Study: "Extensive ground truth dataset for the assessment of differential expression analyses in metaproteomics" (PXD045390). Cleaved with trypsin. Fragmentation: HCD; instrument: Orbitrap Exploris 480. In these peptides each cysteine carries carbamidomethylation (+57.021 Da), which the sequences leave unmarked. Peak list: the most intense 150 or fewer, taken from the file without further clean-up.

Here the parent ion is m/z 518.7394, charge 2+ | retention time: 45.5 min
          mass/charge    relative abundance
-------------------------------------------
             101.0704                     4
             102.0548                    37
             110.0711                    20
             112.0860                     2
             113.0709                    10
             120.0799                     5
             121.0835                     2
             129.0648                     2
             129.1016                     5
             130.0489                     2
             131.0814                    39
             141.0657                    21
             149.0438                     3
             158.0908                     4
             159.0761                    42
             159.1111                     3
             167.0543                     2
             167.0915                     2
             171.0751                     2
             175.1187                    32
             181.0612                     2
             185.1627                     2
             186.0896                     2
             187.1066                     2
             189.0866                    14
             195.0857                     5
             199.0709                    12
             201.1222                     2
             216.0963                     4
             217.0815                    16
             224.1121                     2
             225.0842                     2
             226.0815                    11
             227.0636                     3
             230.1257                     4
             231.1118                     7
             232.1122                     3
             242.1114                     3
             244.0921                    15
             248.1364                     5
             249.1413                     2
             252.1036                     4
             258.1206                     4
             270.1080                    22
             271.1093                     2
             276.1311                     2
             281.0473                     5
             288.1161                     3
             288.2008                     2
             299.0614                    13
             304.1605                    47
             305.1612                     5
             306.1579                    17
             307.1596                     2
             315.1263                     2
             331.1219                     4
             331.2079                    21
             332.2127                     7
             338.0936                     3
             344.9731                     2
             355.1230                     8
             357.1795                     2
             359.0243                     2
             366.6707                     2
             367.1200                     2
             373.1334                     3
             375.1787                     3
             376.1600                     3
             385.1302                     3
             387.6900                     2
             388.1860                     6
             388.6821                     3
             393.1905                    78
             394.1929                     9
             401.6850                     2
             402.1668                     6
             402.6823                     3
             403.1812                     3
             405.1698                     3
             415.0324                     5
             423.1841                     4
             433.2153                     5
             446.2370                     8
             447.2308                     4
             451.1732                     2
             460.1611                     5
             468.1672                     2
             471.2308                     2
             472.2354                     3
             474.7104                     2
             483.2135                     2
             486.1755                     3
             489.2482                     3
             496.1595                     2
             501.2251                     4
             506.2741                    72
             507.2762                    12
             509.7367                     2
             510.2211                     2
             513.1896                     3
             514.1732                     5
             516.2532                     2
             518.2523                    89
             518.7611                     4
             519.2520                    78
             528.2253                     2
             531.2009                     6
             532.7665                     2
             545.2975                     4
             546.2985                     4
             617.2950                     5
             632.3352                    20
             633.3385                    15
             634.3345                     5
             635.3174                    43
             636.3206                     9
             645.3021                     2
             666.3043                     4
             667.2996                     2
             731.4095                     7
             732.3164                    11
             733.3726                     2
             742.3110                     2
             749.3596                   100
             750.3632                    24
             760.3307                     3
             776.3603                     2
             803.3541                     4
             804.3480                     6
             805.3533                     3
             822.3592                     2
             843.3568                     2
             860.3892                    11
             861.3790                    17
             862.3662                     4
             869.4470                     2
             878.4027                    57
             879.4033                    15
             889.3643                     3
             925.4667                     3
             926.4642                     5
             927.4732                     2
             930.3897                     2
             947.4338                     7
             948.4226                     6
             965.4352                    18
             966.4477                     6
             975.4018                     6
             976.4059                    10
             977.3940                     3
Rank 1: ASENELSMR
Est. probability: 0.99
Calculated mass: 1035.4655 Da; Precursor mass error: -1.2 ppm; Matched intensity: 56%; Protein's organism: Rhizobium leguminosarum; Precursor neutral mass: 1035.464 Da
Assignments: 175.12 [y1]; 306.16 [y2]; 393.19 [y3]; 506.27 [y4]; 635.32 [y5]; 749.36 [y6]; 878.40 [y7]; 965.44 [y8]; 159.08 [b2]; 288.12 [b3]; 531.20 [b5]; 862.37 [b8]; 158.09 [y1-NH3]; 375.18 [y3-H2O]; 376.16 [y3-NH3]; 489.25 [y4-NH3]; 366.67 [y6-NH3^2]; 860.39 [y7-H2O]; 861.38 [y7-NH3]; 474.71 [y8-NH3^2]; 141.07 [b2-H2O]; 270.11 [b3-H2O]; 385.13 [b4-NH3]; 513.19 [b5-H2O]; 514.17 [b5-NH3]; 131.08 [a2]; 509.74 [precursor-H2O^2]; 510.22 [precursor-NH3^2]; 189.09 [int SE-CO]; 199.07 [int SE-H2O]; 201.12 [int LS]; 216.10 [int EN-CO]; 217.08 [int SE]; 226.08 [int EN-H2O]; 244.09 [int EN]; 331.12 [int SEN]; 355.12 [int ENE-H2O]; 373.13 [int ENE]; 102.05 [imm(E)]; 112.09 [imm(R-NH3)]; 271.11 [b3-H2O 13C]; 307.16 [y2 13C]; 394.19 [y3 13C]; 507.28 [y4 13C]; 636.32 [y5 13C]; 750.36 [y6 13C]; 879.40 [y7 13C]